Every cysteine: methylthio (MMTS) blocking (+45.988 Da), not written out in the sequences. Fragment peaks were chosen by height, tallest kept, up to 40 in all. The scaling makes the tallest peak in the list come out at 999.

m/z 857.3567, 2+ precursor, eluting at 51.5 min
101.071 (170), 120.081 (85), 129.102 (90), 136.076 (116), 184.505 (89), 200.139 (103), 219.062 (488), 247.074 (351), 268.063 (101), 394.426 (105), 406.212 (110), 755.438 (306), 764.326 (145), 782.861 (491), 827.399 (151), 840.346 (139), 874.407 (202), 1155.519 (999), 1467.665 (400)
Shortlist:
- CPPSQPFFNEDQMK, probability 0.90
PTMs: only the fixed ones
Elemental formula: C74H108N18O23S3
Calculated monoisotopic mass: 1712.6997 Da
Explained intensity: 64%
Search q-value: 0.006
Protein match: Mucin-5B (MUC5B, Q9HC84)
Protein positions: 1200-1213
Order not shown by the fragments: P3-Q5, P6-F8, N9-D11, Q12-K14
Identified fragments: 101.07 = imm Q; 120.08 = imm F; 129.10 = y_1-H2O; 219.06 = a_2; 406.21 = y_3; 764.33 = y_6; 782.86 = y_13^2; 1155.52 = y_9; 1467.67 = y_12

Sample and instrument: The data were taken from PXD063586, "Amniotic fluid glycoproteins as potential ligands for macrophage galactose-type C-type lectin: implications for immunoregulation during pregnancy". Derived from Homo sapiens. Conditions of this sample: material: amniotic fluid. enzyme=trypsin. Which instrument? Orbitrap Exploris 480.